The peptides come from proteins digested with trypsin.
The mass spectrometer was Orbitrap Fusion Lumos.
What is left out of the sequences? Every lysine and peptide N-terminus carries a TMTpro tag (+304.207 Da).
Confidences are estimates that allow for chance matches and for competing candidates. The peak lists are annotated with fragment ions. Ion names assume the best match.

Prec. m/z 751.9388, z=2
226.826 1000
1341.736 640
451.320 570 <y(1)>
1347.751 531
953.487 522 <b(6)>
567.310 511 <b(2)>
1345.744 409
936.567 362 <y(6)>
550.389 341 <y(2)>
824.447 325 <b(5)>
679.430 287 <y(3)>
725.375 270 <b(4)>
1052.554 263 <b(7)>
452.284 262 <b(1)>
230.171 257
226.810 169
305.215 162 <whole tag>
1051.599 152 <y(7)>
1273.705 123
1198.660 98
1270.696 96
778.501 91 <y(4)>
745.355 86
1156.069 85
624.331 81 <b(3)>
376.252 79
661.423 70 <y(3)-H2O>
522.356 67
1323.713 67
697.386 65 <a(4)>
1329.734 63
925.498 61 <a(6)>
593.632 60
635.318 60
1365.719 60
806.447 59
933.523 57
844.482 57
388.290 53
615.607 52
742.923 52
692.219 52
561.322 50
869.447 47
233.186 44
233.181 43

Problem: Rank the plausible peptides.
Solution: {"FDGTVEVK": "confident"}